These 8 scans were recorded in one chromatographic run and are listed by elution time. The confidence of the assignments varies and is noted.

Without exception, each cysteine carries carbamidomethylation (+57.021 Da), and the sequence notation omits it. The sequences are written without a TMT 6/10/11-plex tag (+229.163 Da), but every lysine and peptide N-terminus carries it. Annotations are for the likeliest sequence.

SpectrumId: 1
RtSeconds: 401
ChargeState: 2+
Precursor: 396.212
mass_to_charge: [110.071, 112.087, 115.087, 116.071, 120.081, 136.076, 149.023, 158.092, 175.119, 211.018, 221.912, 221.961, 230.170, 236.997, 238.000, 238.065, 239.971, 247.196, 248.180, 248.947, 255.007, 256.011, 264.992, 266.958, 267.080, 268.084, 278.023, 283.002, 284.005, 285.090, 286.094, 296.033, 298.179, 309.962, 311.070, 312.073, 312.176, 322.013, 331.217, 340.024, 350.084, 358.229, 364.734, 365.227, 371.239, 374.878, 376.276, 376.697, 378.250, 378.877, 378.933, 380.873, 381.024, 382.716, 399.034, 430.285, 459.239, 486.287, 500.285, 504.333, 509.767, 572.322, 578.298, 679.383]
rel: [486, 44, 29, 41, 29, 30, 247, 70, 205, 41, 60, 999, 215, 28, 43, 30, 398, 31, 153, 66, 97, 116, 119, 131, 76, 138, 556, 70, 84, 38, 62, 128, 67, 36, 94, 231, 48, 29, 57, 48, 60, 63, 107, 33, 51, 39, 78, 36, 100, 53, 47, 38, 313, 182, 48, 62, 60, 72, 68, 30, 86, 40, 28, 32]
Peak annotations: nothing assigned
Possible identities: no peptide assigned

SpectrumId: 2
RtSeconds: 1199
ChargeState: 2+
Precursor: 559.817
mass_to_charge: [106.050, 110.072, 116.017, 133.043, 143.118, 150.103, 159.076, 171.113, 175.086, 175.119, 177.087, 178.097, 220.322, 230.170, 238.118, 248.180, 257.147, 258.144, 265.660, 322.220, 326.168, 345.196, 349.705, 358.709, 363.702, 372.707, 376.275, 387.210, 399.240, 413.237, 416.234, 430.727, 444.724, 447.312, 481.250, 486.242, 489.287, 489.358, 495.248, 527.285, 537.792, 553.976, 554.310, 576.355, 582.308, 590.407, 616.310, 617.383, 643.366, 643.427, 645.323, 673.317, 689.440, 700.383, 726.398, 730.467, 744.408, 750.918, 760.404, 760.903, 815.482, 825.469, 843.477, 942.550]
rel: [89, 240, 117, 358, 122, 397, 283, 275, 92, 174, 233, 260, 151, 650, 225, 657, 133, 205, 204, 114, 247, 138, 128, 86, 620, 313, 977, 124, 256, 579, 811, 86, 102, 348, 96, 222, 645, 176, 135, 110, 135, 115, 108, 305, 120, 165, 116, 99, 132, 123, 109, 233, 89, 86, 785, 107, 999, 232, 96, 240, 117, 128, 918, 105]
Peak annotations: nothing assigned
Possible identities: none found

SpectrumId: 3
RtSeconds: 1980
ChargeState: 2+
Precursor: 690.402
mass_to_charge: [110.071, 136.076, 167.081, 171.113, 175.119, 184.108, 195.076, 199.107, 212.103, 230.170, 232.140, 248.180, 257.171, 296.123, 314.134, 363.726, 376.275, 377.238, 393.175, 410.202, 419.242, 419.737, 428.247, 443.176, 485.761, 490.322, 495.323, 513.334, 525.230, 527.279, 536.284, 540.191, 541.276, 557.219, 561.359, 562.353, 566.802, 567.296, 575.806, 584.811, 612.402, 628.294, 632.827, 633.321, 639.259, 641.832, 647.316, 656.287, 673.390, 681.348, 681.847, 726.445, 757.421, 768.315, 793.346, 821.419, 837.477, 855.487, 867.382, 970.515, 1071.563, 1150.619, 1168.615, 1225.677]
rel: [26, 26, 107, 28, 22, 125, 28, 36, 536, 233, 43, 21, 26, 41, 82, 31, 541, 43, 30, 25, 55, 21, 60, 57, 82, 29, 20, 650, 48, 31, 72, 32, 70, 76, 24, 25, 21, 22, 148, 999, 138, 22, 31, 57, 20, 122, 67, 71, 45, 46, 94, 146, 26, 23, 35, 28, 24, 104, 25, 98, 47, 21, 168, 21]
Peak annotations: nothing assigned
Possible identities: none found

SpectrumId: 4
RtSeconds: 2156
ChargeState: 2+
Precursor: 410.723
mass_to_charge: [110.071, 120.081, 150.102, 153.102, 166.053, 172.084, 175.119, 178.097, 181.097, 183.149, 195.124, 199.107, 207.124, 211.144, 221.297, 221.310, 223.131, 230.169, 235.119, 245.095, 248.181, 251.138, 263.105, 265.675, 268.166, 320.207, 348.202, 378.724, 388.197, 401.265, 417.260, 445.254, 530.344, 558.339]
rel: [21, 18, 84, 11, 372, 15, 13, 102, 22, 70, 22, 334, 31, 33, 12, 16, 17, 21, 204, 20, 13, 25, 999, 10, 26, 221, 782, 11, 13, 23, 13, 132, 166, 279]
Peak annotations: nothing assigned
Possible identities: no confident match

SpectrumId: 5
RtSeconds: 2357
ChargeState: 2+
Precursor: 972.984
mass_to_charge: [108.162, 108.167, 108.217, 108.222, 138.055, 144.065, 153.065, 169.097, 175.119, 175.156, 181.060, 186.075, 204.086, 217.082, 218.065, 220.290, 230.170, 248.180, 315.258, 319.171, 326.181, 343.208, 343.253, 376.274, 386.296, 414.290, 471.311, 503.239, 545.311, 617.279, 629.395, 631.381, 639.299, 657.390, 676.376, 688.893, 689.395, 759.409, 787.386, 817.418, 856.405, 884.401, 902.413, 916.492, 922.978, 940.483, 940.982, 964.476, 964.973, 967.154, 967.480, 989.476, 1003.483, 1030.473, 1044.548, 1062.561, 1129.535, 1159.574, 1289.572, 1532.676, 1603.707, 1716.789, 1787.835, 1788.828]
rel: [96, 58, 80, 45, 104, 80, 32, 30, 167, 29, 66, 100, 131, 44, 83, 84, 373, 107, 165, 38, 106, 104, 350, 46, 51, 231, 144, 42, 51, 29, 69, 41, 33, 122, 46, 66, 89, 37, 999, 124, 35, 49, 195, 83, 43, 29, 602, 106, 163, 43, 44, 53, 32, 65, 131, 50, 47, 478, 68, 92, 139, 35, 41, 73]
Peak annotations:
175.119  y1 +R
343.208  y3 +PA
503.239  y4 +C
617.279  y5 +N
787.386  y7 +GL
343.253  b1 +L
414.290  b2 +A
471.311  b3 +G
657.390  b4 +W
817.418  b5 +C
916.492  b6 +V
1044.548  b7 +Q
326.181  y3-NH3
884.401  y8-NH3
315.258  a1
386.296  a2
629.395  a4
964.476  p-NH3²⁺
169.097  internal PA
230.170  cleaved tag
964.973  p-NH3²⁺ iso1
Possible identities:
- LAGWCVQNGLNCPAR [0.90]
Formula: C80[13C]4H134N25[15N]O23S2
Theoretical neutral mass: 1943.9661 Da
Explained intensity: 49%
Stretches of unproven order: G9-L10, P13-A14

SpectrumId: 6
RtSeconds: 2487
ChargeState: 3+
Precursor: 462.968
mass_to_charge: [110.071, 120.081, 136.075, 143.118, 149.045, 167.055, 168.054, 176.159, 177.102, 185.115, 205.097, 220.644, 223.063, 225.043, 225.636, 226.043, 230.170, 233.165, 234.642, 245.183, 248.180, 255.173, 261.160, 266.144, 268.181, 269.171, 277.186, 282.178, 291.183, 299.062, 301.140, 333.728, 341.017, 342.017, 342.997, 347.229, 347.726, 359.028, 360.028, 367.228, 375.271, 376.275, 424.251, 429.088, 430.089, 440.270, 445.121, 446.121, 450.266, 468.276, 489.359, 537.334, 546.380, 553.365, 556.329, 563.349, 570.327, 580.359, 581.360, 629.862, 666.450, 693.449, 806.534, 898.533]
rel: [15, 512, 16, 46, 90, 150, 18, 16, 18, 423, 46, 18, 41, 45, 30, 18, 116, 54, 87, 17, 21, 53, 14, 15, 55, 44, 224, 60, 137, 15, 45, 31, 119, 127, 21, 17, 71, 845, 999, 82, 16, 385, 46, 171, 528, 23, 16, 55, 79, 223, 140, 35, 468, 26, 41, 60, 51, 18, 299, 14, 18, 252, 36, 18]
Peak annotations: nothing assigned
Possible identities: unknown

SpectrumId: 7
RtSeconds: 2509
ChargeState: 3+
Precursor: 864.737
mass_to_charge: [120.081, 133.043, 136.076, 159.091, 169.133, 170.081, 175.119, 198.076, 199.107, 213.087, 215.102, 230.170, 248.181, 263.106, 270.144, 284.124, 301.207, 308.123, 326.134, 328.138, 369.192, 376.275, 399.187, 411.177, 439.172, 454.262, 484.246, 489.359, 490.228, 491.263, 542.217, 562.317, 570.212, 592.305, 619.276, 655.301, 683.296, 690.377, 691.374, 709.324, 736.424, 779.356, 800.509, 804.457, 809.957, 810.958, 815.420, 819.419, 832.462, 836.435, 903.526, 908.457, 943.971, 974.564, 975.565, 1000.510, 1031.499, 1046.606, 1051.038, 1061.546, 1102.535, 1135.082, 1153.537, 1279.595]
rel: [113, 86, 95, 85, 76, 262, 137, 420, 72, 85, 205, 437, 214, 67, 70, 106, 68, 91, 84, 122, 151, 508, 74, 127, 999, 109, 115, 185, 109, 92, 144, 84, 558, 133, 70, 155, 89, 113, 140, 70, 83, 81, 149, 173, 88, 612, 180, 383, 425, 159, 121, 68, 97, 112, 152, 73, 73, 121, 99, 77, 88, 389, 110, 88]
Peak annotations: nothing assigned
Possible identities: unassigned

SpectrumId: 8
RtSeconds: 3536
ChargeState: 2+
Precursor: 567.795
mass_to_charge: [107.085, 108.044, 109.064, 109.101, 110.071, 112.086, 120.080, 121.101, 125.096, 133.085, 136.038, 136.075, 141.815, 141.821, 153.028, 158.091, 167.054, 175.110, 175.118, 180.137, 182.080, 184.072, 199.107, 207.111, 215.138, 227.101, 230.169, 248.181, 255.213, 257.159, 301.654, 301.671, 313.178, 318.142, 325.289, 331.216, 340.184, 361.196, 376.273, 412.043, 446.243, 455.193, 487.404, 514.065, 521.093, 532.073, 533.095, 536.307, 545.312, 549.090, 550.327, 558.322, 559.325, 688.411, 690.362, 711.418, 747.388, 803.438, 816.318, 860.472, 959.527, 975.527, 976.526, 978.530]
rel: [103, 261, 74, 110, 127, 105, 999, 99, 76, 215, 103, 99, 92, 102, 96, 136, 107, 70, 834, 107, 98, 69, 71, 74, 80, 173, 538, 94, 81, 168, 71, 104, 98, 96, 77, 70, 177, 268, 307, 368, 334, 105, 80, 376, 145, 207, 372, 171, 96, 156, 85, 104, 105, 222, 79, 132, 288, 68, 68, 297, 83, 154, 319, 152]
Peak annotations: nothing assigned
Possible identities: no confident match

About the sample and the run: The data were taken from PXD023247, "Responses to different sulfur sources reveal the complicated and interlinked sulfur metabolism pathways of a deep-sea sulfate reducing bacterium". The sample was sourced from Oceanidesulfovibrio marinus. Sample details: run type: fraction series; strain: CS1; material: cells. Digestion was done with trypsin. Spectra from Q Exactive Plus, fragmentation method HCD.